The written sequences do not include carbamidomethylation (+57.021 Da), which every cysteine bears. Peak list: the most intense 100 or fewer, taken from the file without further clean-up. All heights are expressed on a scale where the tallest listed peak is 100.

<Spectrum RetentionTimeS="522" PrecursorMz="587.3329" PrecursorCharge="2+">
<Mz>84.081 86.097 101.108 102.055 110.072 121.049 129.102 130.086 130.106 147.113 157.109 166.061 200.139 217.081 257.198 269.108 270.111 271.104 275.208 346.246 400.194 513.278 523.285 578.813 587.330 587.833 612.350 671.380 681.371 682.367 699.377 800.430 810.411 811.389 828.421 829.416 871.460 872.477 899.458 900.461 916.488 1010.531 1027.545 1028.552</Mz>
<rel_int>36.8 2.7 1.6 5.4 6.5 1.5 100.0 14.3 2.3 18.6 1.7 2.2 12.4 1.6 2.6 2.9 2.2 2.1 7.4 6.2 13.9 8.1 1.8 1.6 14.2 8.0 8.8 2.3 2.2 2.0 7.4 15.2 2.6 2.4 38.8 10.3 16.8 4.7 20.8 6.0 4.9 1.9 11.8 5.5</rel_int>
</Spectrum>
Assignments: 84.08 [imm K-NH3]; 86.10 [imm L/I]; 101.11 [imm K]; 129.10 [y1-H2O]; 130.09 [y1-NH3]; 130.11 [y1-H2O isotope]; 147.11 [y1]; 200.14 [internal AK]; 217.08 [internal SQ(+0.98)]; 257.20 [y2-H2O]; 275.21 [y2]; 346.25 [y3]; 400.19 [b3]; 513.28 [b4]; 587.33 [p^2]; 587.83 [p^2 isotope]; 612.35 [b5]; 671.38 [a6]; 681.37 [b6-H2O]; 699.38 [b6]; 800.43 [a7]; 810.41 [b7-H2O]; 811.39 [b7-NH3]; 828.42 [b7]; 871.46 [a8]; 872.48 [y8-NH3]; 899.46 [b8]; 900.46 [b8 isotope]; 1010.53 [b9-NH3]; 1027.55 [b9]; 1028.55 [b9 isotope]
Leading candidate: RQDLVSQ(+0.98)AKK
Conf.: 99%
Other candidates: nothing close
Elemental formula: C49H88N16O17; Calculated mass: 1172.6513 Da; Error: -0.1 ppm; Backbone bonds with an ion: 7 of 9; Protein match: Polyribonucleotide nucleotidyltransferase (pnp, A0A1I7NTK7); Protein positions: 265-274

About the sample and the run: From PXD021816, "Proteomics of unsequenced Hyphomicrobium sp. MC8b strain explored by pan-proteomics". Source species: Hyphomicrobium sp. MC8b. The digestion used trypsin. These spectra were measured on Q Exactive HF.